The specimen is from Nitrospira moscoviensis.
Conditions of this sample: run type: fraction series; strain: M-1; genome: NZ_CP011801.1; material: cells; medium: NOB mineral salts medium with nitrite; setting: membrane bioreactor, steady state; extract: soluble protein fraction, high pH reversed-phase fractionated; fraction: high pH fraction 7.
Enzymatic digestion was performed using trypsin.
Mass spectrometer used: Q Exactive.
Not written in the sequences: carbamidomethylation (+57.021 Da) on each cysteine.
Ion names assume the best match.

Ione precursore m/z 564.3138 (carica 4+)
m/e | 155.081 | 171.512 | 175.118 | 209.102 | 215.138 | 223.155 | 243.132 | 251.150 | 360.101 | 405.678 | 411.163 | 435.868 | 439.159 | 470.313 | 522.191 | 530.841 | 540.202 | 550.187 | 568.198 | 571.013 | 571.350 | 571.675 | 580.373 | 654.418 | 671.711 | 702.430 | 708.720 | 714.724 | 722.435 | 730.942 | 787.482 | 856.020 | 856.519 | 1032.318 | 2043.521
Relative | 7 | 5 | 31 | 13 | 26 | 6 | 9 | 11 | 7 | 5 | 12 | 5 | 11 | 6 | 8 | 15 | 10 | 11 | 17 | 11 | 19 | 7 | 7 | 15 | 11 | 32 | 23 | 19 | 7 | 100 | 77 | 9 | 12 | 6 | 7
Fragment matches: y1 +R (175.118) | y6 (654.418) | y9++ +HLR (530.841) | y10++ +V (580.373) | y12++ +PF (702.430) | y13++ +G (730.942) | y14++ +L (787.482) | y15++ +H (856.020) | y15+++ (571.013) | b2 +IE (243.132) | y13-NH3++ (722.435) | a2 (215.138) | int GP (155.081) | int AH (209.102) | int HL-CO (223.155) | int HL (251.150) | int EDD (360.101) | y15+++ isotope (571.350) | y15++ isotope (856.519)
Peptide call: IEDDAHLGPFVHLRPGVLIR
Certainty: 90%
Modifications: none | Monoisotopic mass: 2253.2382 Da | Precursor error: -5.4 ppm | Share of listed intensity explained: 72% | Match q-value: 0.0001 | Protein: Bifunctional protein GlmU (glmU, A0A0K2GFU2) | Position in protein: 347-366 | Taxon: Nitrospira moscoviensis | Measured neutral mass: 2253.226 Da